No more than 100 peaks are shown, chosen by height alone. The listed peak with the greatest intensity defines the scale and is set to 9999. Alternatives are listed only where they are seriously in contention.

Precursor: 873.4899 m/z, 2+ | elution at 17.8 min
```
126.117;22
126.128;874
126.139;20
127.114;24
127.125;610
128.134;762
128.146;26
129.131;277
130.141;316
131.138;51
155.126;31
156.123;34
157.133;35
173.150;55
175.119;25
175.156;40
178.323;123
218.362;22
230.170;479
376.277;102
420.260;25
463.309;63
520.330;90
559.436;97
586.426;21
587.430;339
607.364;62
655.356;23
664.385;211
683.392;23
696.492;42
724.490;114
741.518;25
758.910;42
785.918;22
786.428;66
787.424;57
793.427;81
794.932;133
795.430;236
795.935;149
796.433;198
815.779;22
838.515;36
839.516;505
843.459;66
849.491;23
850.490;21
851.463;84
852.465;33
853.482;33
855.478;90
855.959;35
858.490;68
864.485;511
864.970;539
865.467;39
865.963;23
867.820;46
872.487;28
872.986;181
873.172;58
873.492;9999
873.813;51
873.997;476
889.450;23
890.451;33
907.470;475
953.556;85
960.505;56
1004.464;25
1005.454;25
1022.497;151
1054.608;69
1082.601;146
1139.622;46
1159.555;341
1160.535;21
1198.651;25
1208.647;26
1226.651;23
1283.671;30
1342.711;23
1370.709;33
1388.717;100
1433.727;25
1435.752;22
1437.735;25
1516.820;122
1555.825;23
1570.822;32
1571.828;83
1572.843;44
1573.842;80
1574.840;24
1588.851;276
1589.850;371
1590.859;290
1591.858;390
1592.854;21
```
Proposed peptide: [TMT6plex]-K[TMT6plex]HDNEGSGSK[TMT6plex]
Estimated probability: 99%
Modifications: a TMT 6/10/11-plex tag on the N-terminus, a TMT 6/10/11-plex tag on K1 and a TMT 6/10/11-plex tag on K10 | Elemental formula: C65[13C]12H127N18[15N]3O24 | Calculated mass: 1744.9676 Da | Precursor error: -1.4 ppm | Share of listed intensity explained: 78% | Bond coverage: 9 of 9 | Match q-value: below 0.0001 | From protein: X-ray repair cross-complementing protein 6 (XRCC6, P12956) | Protein positions: 544-553 | Observed mass: 1744.965 Da | Order not fixed by the main ion series: none
Peaks accounted for: reporter (126.12), reporter (126.13), reporter (127.13), reporter (128.13), reporter (129.13), reporter (130.14), reporter (131.14), cleaved tag (230.17), y1 (376.28), y2 (463.31), y3 (520.33), a1 (559.44), b1 (587.43), y4 (607.36), y5 (664.39), a2 (696.49), b2 (724.49), y6 (793.43), b3 (839.52), parent-H2O²⁺ (864.49), parent²⁺ (873.49), parent²⁺ iso1 (874.00), y7-NH3 (890.45), y7 (907.47), b4 (953.56), y8 (1022.50), a5 (1054.61), b5 (1082.60), b6 (1139.62), y9 (1159.56), b7-H2O (1208.65), b7 (1226.65), b8 (1283.67), a9 (1342.71), b9 (1370.71)

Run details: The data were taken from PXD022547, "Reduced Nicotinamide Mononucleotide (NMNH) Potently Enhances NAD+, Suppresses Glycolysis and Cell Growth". Source species: Homo sapiens. Conditions of this sample: material: cultured cells. Enzyme: trypsin. Run on Orbitrap Fusion Lumos, fragmented with HCD.